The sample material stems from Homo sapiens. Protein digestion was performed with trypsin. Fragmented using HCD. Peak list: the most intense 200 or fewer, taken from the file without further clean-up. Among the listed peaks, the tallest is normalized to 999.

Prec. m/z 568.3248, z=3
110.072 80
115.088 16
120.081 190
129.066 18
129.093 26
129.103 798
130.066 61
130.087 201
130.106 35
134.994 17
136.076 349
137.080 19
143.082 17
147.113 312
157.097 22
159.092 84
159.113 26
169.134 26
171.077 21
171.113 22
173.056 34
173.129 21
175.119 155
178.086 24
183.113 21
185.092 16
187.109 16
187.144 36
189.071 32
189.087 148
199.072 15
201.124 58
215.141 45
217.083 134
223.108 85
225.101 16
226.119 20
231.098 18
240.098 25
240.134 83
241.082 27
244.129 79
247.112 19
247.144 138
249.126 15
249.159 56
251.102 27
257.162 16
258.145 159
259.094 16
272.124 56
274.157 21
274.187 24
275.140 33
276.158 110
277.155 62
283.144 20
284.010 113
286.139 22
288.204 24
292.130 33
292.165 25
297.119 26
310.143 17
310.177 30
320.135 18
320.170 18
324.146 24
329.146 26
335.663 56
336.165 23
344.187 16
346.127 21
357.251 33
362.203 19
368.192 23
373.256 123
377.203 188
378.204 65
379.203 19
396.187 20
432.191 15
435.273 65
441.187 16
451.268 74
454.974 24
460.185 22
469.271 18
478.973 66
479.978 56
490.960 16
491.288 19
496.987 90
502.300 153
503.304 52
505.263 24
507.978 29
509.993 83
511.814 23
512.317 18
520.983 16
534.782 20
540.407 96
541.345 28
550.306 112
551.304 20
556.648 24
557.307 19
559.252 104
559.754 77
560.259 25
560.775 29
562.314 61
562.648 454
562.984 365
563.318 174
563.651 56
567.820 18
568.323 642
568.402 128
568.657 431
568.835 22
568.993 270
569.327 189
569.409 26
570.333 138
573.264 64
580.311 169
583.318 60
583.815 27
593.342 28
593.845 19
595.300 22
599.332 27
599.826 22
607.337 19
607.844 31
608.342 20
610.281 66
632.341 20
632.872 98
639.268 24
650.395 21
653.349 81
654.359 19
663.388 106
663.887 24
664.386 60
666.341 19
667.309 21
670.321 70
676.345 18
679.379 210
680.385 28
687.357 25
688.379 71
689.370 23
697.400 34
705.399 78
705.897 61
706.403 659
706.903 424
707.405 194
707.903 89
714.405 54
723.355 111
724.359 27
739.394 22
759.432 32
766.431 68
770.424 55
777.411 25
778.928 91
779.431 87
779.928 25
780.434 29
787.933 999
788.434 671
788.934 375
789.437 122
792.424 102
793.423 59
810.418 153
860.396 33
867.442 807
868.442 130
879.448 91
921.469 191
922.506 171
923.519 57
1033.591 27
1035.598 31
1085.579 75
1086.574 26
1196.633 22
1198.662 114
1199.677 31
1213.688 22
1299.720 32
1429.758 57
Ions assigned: 147.113: y1; 276.158: y2; 377.203: y3; 653.349: y5; 766.431: y6; 632.872: y10(2+); 706.403: y11(2+); 787.933: y12(2+); 292.165: b2; 362.203: b5(2+); 469.271: b7(2+); 1213.688: b9; 607.337: b9(2+); 714.405: b11(2+); 778.928: b12(2+); 129.103: y1-H2O; 130.087: y1-NH3; 258.145: y2-H2O; 130.066: y2-NH3(2+); 697.400: y11-H2O(2+); 274.157: b2-H2O; 275.140: b2-NH3; 1033.591: b8-NH3; 1196.633: b9-NH3; 705.399: b11-H2O(2+); 770.424: b12-NH3(2+); 562.314: parent-H2O(3+); 562.648: parent-NH3(3+); 568.323: parent(3+); 378.204: int. TLY; 491.288: int. ITLY; 595.300: int. YFQR; 120.081: imm(F); 136.076: imm(Y); 130.106: y1-H2O iso1; 137.080: imm(Y) iso1; 562.984: parent-NH3(3+) iso1; 563.318: parent-NH3(3+) iso2; 563.651: parent-NH3(3+) iso3; 568.657: parent(3+) iso1; 568.993: parent(3+) iso2; 569.327: parent(3+) iso3; 705.897: b11-H2O(2+) iso1; 706.903: y11(2+) iso1; 707.405: y11(2+) iso2; 707.903: y11(2+) iso3; 779.431: b12(2+) iso1; 779.928: b12(2+) iso2; 780.434: b12(2+) iso3; 788.434: y12(2+) iso1; 788.934: y12(2+) iso2; 789.437: y12(2+) iso3
Peptide matches: {"KYFQRITLYLTEK": 0.99}
Modifications: none
Chemical formula: C81H127N19O21
Calculated monoisotopic mass: 1701.9454 Da
Backbone bonds with an ion: 10 of 12